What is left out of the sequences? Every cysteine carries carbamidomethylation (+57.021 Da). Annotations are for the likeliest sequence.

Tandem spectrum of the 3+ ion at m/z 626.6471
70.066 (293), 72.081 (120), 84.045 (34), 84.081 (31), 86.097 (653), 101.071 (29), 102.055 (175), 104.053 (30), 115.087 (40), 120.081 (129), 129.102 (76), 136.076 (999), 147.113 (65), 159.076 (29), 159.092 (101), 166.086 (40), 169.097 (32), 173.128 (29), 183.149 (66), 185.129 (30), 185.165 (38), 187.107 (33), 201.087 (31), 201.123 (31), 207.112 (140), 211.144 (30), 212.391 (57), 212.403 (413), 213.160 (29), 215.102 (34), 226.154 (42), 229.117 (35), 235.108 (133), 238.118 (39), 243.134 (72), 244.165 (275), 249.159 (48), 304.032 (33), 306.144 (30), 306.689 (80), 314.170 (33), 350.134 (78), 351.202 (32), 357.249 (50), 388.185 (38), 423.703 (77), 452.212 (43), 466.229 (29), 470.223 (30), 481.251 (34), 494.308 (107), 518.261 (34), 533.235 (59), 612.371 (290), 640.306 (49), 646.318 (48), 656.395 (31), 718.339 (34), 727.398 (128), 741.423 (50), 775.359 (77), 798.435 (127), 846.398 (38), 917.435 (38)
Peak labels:
y1 +K: 147.11
y2 +P: 244.17
y3 +L: 357.25
y6 +PAS: 612.37
y6^2: 306.69
y7 +D: 727.40
y8 +A: 798.44
y9^2 +Y: 481.25
b5: 533.24
b6 +L: 646.32
b7 +E: 775.36
b8 +A: 846.40
b9 +A: 917.44
y1-H2O: 129.10
y2-H2O: 226.15
y5-H2O^2: 249.16
a1: 101.07
int AS: 159.08
int PA: 169.10
int SL-CO: 173.13
int LP-CO: 183.15
int EA: 201.09
int SL: 201.12
int AY-CO: 207.11
int LP: 211.14
int AY: 235.11
int EL: 243.13
int AAY: 306.14
int LEA: 314.17
int YAD: 350.13
imm P: 70.07
imm E-H2O: 84.05
imm K-NH3: 84.08
imm L/I: 86.10
imm E: 102.06
imm F: 120.08
imm Y: 136.08
Rank 1: QGAFELEAAYADPASLPK
Conf.: 99%
Elemental formula: C85H128N20O28 | Mass error: -0.7 ppm | Backbone bonds with an ion: 11 of 17 | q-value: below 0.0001 | Organism: Cryptococcus neoformans | Measured neutral mass: 1876.919 Da | Order taken from the database: Q1-E5, P13-S15

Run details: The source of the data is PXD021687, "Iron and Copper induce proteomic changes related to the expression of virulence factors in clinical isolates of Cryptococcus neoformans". The sample was taken from Cryptococcus neoformans VNI. Sample conditions: strain: clinical isolate 2807 (VNI); material: cytoplasmic protein extract of yeast cells; medium: minimal medium. Protease used: trypsin. Tandem mass spectra were obtained on Q Exactive HF.